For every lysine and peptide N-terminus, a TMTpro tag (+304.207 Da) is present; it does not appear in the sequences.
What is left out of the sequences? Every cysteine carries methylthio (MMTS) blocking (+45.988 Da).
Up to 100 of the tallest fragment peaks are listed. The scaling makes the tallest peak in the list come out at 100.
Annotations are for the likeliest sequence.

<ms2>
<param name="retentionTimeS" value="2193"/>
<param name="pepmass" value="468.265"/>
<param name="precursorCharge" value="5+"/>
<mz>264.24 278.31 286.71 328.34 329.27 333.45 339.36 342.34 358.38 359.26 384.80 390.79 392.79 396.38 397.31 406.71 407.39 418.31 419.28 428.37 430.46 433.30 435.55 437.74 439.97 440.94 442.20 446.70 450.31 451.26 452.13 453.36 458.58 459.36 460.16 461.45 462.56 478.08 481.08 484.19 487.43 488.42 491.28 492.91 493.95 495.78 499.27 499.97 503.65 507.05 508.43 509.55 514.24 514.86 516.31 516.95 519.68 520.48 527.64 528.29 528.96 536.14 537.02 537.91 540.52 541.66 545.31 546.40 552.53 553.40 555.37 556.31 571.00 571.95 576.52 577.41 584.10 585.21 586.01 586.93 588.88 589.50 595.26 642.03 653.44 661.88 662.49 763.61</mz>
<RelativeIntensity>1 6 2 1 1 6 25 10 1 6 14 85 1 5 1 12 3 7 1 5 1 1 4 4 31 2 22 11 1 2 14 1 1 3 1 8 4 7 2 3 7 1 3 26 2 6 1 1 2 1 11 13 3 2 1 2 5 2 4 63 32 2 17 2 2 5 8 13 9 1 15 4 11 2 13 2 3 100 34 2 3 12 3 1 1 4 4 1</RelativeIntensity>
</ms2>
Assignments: y8²⁺ or b8²⁺ 585.21; y8³⁺ 390.79; b7²⁺ 528.29; y5²⁺ 439.97; b6²⁺ 492.91; y7²⁺ 537.02; b2 555.37; y10³⁺ 452.13; y12³⁺ 509.55; b4²⁺ 406.71; y6²⁺ 508.43; b3²⁺ 342.34; y13³⁺ 552.53; b1 418.31; y3 359.26; b2 iso1 556.31; b1 iso1 419.28
Candidates, best first:
1. IHQEGDALPGHSKPSR (prob. 0.99)
Modifications: only the fixed ones
Calculated monoisotopic mass: 2336.2846 Da
Share of listed intensity explained: 55%
From protein: Lysine-rich nucleolar protein 1 (KNOP1, Q1ED39)
Residues: 218-233
Neutral mass: 2336.289 Da
Residues the ladder does not order: G5-D6, S12-K13, P14-R16

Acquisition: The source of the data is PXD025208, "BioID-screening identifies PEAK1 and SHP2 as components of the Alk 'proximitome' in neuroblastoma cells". The analysed material came from Homo sapiens. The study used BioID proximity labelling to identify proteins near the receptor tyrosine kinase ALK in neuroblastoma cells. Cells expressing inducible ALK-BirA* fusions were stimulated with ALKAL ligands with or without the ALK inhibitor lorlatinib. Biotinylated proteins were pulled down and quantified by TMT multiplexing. Sample details: strain: neuroblastoma cell line expressing inducible ALK-BirA*; material: cells; extract: streptavidin pull-down of biotinylated proteins. The protease here was trypsin. Instrument: Orbitrap Fusion Lumos; fragmentation: CID. The fragment scans are low resolution (about ±0.5 m/z).